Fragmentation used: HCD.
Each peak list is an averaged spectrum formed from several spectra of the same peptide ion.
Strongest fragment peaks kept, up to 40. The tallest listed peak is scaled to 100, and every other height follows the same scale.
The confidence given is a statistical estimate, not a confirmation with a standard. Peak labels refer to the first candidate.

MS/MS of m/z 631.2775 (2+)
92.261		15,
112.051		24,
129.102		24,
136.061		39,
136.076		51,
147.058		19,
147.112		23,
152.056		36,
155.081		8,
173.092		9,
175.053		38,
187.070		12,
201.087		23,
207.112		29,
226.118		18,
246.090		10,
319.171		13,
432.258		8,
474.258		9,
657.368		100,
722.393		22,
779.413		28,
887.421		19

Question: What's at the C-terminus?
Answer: Residue: arginine (R).

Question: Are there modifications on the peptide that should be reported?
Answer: No modifications to list.

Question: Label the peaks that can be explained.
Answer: [(319.171, "y3 +SGR"), (432.258, "y4 +L"), (657.368, "y6 +PQ"), (887.421, "y8 +DD"), (175.053, "b2 +AC"), (246.090, "b3 +A"), (147.058, "a2")]

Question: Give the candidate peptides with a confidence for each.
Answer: ACAEDDPQLSGR - 99%